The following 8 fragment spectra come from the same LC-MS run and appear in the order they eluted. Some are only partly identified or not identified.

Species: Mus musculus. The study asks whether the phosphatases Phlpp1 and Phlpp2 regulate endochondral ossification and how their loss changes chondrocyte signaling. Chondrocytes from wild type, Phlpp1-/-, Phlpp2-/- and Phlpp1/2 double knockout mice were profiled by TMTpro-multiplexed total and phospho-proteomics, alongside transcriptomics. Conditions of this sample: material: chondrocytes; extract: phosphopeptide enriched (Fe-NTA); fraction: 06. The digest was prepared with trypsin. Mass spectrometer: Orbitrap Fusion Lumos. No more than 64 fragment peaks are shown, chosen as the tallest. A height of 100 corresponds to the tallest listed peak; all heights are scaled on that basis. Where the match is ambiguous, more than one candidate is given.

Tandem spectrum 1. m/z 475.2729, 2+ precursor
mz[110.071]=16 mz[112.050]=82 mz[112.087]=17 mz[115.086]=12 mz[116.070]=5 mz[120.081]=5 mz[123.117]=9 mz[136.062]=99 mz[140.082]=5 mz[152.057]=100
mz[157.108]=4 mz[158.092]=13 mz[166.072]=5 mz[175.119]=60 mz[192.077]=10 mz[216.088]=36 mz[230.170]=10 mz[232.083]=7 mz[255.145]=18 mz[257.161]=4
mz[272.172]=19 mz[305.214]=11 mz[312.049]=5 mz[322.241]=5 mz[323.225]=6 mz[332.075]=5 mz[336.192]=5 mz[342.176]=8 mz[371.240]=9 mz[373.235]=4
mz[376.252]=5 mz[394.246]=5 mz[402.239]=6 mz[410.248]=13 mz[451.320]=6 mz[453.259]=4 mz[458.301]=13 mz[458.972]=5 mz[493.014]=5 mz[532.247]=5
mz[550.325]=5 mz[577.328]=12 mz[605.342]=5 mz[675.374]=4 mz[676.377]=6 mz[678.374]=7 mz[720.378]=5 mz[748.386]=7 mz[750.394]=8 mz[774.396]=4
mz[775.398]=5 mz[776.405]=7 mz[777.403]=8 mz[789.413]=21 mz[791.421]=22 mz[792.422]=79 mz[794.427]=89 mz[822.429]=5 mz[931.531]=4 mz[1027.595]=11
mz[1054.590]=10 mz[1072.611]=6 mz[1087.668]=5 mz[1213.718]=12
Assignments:
y1	175.119
y2	272.172
b1	376.252
b5	678.374
y1-18	157.108
y1-17	158.092
y2-17	255.145
imm(R-17)	112.087
intact tag	305.214
Potential peptides: {"[+304.2071]-AASSGPR": "more likely than not, 75%"}
Measured neutral mass: 948.531 Da

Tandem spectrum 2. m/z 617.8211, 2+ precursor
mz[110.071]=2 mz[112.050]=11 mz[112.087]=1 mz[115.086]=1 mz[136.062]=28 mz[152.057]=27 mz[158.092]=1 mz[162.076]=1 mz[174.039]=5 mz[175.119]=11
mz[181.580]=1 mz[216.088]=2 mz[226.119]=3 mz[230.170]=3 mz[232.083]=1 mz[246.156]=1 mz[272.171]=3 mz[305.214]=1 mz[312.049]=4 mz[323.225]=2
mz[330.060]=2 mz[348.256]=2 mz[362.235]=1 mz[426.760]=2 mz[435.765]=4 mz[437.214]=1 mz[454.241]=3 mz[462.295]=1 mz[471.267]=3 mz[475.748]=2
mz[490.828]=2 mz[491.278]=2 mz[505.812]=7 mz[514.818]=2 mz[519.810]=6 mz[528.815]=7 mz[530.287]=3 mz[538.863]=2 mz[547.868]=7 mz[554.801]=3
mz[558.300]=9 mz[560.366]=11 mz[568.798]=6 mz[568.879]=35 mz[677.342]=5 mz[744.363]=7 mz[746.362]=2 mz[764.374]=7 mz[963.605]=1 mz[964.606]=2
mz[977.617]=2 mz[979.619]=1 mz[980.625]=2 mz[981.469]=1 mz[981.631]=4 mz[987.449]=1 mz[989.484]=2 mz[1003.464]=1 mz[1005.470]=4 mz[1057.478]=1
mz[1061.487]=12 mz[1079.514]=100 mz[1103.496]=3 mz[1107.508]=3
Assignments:
y1	175.119
y2	246.156
y4	471.267
y5	558.300
y7	744.363
b1	362.235
b2	491.278
b4	677.342
b5	764.374
b7	989.484
y1-17	158.092
y4-17	454.241
b3-18	530.287
b5-18	746.362
imm(R-17)	112.087
intact tag	305.214
Potential peptides: {"[+304.2071]-GEGESPQAR": "highly likely, 90%"}
Chemical formula: C44[13C]7H84N14[15N]2O19
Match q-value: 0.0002
Measured neutral mass: 1233.628 Da
Order not shown by the fragments: G3-E4, P6-Q7

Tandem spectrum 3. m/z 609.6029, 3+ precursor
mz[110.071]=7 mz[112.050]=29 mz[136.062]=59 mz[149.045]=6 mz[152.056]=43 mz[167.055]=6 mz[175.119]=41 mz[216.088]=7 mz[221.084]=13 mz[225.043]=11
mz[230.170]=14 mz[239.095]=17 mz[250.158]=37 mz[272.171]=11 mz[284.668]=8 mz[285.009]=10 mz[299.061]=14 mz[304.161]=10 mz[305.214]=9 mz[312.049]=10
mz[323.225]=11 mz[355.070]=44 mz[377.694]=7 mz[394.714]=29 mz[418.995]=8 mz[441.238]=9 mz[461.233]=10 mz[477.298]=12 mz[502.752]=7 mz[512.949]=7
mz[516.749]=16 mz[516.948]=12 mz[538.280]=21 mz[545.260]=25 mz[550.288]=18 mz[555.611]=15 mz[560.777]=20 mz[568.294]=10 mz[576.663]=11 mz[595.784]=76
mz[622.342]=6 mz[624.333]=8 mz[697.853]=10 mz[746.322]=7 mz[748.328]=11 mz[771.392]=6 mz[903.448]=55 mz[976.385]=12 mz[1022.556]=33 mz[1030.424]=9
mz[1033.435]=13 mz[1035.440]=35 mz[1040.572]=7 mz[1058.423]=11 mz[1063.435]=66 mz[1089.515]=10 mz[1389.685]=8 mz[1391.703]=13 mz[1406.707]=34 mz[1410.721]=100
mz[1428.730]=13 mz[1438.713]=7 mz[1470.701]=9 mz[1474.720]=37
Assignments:
y1	175.119
y4^2	250.158
b2	477.298
b3	624.333
y5-98^2	284.668
y8-98^2	441.238
intact tag	305.214
Potential peptides: {"[+304.2071]-TAM[+15.9949]GS[+79.9663]NQAS[+79.9663]PARR": "highly likely, 90%"}
Chemical formula: C60[13C]7H118N22[15N]2O29P2S
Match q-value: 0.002
Measured neutral mass: 1825.787 Da
Order not shown by the fragments: T1-A2, G4-S9, P10-R12

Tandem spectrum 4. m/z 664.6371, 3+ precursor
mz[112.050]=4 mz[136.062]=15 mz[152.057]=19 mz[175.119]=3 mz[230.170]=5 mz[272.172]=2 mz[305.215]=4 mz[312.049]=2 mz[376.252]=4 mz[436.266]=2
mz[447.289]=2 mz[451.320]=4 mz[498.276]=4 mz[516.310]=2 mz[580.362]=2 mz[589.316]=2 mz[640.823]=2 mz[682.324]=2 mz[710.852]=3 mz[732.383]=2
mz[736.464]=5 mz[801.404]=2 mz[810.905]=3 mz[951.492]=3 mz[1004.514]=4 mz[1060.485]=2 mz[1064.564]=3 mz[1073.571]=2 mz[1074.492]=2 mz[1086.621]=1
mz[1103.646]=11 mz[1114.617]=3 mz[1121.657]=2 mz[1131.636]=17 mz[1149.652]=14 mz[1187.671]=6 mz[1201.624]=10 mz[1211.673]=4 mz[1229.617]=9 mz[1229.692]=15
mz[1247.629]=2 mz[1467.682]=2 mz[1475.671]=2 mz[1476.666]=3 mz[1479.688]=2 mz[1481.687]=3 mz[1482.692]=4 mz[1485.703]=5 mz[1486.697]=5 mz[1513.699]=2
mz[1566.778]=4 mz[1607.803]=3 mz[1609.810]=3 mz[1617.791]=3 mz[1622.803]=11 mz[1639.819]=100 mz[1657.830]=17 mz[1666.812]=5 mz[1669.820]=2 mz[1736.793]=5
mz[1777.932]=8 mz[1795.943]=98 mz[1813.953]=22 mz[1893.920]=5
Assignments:
y1	451.320
y2	580.362
y3	736.464
y6^2	498.276
b1	376.252
b2	447.289
y7-98	1064.564
y9-98^2	640.823
b3-98	516.310
b5-98	732.383
intact tag	305.215
Potential peptides: {"[+304.2071]-AAS[+79.9663]SES[+79.9663]SGDREK[+304.2071]": "highly likely, 85%"}
Chemical formula: C62[13C]14H130N18[15N]4O35P2
Measured neutral mass: 1990.889 Da
Order not shown by the fragments: S3-S6, S7-D9

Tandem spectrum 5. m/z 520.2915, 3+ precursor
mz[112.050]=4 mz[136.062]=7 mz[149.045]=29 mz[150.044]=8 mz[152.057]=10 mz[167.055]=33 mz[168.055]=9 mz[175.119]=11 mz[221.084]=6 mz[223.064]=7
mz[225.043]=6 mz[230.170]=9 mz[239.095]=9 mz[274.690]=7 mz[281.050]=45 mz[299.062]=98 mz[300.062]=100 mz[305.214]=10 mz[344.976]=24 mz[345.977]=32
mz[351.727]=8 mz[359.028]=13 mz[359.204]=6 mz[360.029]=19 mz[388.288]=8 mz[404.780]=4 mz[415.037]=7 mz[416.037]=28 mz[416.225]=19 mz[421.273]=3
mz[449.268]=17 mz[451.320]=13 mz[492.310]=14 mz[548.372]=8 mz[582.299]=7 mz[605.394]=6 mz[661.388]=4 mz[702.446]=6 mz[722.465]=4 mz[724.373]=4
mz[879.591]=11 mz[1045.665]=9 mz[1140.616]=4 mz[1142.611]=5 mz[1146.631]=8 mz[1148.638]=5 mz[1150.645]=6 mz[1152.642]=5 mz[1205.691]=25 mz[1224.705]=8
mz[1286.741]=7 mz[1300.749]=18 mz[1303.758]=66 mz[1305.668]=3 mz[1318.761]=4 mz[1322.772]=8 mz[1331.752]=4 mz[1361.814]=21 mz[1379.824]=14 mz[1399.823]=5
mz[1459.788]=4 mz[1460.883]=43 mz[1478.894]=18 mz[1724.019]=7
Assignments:
y1	175.119
y4	416.225
b2^2	404.780
b3	879.591
y6-98	582.299
y8-98	724.373
b5-98	1045.665
intact tag	305.214
Potential peptides: {"[+304.2071]-K[+304.2071]AAPS[+79.9663]PSGR": "highly likely, 90%"}
Chemical formula: C52[13C]14H114N15[15N]4O21P
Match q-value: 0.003
Measured neutral mass: 1557.853 Da
Order not shown by the fragments: K1-A2, P4-S5, P6-G8

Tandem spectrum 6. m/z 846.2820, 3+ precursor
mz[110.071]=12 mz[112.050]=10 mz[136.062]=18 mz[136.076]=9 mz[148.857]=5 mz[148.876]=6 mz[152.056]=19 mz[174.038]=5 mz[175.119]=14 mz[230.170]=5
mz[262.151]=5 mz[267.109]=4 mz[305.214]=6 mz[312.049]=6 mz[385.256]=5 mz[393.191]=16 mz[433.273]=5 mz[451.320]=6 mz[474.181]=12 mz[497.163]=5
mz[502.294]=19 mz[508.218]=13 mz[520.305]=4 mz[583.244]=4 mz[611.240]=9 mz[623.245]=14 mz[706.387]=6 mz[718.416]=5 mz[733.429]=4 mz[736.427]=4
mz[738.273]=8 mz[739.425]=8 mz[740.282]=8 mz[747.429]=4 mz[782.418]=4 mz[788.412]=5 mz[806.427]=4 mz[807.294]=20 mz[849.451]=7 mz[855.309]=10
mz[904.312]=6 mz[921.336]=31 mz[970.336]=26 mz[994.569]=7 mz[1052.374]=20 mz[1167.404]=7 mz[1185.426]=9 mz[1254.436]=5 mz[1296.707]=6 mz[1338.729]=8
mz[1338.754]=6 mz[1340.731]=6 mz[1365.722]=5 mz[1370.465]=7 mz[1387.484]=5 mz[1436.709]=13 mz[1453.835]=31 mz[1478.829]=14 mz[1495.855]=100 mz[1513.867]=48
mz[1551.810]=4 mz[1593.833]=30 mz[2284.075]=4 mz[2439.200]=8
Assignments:
y1	175.119
y2	262.151
y3	393.191
y4	508.218
y5	623.245
y6	738.273
b3	474.181
b4	611.240
b5	740.282
b6	855.309
b7	970.336
b9	1185.426
b11	1387.484
y7-98	807.294
y8-98	921.336
y9-98	1052.374
b10-18	1254.436
b11-17	1370.465
a4	583.244
HEDD internal	497.163
imm(H)	110.071
imm(Y)	136.076
Potential peptides: {"[+42.0106]-MYHHEDDTNSDMNS[+79.9663]DDDMSR": "almost certain, 99%"}
Chemical formula: C94H138N29O46PS3
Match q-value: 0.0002
Measured neutral mass: 2535.824 Da
Order not shown by the fragments: M1-H3, T8-N9, S10-D11, M12-S14

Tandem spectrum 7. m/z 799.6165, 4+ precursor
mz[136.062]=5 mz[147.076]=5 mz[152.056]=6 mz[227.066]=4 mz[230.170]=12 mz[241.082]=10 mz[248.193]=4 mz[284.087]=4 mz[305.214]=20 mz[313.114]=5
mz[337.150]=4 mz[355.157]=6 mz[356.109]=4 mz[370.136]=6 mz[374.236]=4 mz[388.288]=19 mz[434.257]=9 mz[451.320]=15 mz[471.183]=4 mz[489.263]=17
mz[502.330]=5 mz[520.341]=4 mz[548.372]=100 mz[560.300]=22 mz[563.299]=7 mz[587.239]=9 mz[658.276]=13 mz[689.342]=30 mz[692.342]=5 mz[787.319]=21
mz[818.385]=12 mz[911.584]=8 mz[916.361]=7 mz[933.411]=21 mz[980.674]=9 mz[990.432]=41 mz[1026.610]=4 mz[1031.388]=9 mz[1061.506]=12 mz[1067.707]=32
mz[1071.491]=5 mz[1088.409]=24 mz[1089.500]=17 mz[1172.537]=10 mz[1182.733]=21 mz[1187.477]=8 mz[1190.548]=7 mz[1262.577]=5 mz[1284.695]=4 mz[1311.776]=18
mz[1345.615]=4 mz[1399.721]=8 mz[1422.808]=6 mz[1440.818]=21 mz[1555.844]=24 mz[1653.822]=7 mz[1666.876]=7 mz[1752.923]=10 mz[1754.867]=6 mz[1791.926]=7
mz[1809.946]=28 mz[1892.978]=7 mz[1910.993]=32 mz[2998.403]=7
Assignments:
y1	451.320
y2	548.372
y3	980.674
y4	1067.707
y5	1182.733
y6	1311.776
y7	1440.818
y8	1555.844
b2	587.239
b3	658.276
b4	787.319
b5	916.361
b6	1031.388
b7	1088.409
b8	1187.477
y7-18	1422.808
y9-17	1666.876
y10-98	1752.923
y11-98	1809.946
y12-98	1910.993
b2-98	489.263
b3-98	560.300
b4-98	689.342
b5-98	818.385
b6-98	933.411
b7-98	990.432
b8-98	1089.500
b9-98	1190.548
SK[+304.2071]-18 internal	502.330
SK[+304.2071] internal	520.341
intact tag	305.214
Potential peptides: {"[+304.2071]-S[+79.9663]DAEEDGVTGS[+79.9663]QDEEDSK[+304.2071]PK[+304.2071]": "almost certain, 99%"}
Chemical formula: C107[13C]21H208N26[15N]6O57P2
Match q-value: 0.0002
Measured neutral mass: 3194.437 Da
Order not shown by the fragments: S1-D2, T9-Q12

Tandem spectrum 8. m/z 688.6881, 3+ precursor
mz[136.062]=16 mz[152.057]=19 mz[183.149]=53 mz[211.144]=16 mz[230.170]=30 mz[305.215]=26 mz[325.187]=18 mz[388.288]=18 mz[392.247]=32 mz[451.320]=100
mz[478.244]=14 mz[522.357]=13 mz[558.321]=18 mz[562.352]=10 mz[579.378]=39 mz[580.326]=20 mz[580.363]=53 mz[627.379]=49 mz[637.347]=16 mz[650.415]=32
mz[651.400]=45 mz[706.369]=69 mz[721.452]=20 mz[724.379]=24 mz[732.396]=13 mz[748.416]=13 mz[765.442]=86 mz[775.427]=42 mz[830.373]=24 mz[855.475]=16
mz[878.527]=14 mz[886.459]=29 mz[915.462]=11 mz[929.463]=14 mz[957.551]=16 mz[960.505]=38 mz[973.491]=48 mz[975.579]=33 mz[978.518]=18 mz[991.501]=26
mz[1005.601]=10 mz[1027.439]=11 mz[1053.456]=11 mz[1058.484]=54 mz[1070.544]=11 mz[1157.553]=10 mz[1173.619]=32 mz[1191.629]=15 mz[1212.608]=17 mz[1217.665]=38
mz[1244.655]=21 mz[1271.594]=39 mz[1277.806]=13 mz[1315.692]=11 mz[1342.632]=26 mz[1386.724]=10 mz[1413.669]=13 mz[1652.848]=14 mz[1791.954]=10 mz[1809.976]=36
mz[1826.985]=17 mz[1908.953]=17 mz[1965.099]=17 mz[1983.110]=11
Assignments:
y1	451.320
y2	580.363
y3	651.400
y4	765.442
y5	878.527
y6	975.579
b1	392.247
b3	580.326
b4	637.347
b5	724.379
b11	1413.669
y2-18	562.352
y4-17	748.416
b5-18	706.369
b8-98	991.501
b11-98	1315.692
b12-98	1386.724
PIN internal	325.187
intact tag	305.215
Potential peptides: {"[+304.2071]-SSTGSPTS[+79.9663]PINAEK[+304.2071]": "more likely than not, 70%", "[+304.2071]-SSTGSPT[+79.9663]SPINAEK[+304.2071]": "less likely, 15%", "[+304.2071]-SSTGS[+79.9663]PTSPINAEK[+304.2071]": "less likely, 15%"}
Too few site-determining ions to place the modification firmly.
Measured neutral mass: 2063.042 Da